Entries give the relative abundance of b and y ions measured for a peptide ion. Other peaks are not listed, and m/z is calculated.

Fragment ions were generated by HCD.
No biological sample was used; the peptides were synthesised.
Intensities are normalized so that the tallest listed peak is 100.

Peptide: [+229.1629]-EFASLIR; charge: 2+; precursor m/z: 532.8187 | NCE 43
175.119 100 (y1)
288.203 8 (y2)
359.213 32 (b1)
401.287 4 (y3)
488.319 5 (y4)
506.281 23 (b2)
559.356 7 (y5)
577.318 36 (b3)
664.350 80 (b4)
706.425 21 (y6)
777.434 19 (b5)

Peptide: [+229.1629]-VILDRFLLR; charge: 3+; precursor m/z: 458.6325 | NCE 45
175.119 100 (y1)
288.203 19 (y2)
329.239 84 (b1)
352.732 18 (y5 2+)
401.287 21 (y3)
410.245 1 (y6 2+)
413.771 36 (b5 2+)
442.323 53 (b2)
466.787 3 (y7 2+)
523.329 5 (y8 2+)
543.847 2 (b7 2+)
548.355 28 (y4)
555.407 14 (b3)
670.434 23 (b4)
704.457 1 (y5)
819.484 2 (y6)

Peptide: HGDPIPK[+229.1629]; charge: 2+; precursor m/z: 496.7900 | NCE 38
195.088 28 (b2)
310.115 39 (b3)
376.276 7 (y1)
407.167 4 (b4)
473.328 100 (y2)
520.251 5 (b5)
586.413 3 (y3)
683.465 28 (y4)
798.492 3 (y5)
855.514 5 (y6)

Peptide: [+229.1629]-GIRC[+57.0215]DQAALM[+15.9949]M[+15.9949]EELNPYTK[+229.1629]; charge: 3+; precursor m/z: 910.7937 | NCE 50
278.692 9 (b3 2+)
287.192 18 (b1)
358.707 3 (b4 2+)
376.276 52 (y1)
400.276 30 (b2)
416.221 100 (b5 2+)
477.323 52 (y2)
480.250 39 (b6 2+)
515.769 43 (b7 2+)
551.287 49 (b8 2+)
556.377 9 (b3)
607.829 19 (b9 2+)
640.387 21 (y3)
681.347 3 (b10 2+)
716.407 4 (b4)
737.440 32 (y4)
815.407 16 (y11 2+)
831.434 53 (b5)
851.482 3 (y5)
959.493 12 (b6)
1030.530 14 (b7)
1101.567 19 (b8)
1214.651 6 (b9)

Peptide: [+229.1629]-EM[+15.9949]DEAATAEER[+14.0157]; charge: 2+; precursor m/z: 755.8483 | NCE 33
189.135 59 (y1)
318.177 100 (y2)
359.213 31 (b1)
506.248 4 (b2)
518.257 7 (y4)
619.305 7 (y5)
621.275 32 (b3)
690.342 8 (y6)
750.318 12 (b4)
761.379 21 (y7)
821.355 9 (b5)
890.421 44 (y8)
892.392 10 (b6)
993.440 6 (b7)
1005.448 12 (y9)
1064.477 8 (b8)
1152.484 7 (y10)
1193.519 26 (b9)
1322.562 14 (b10)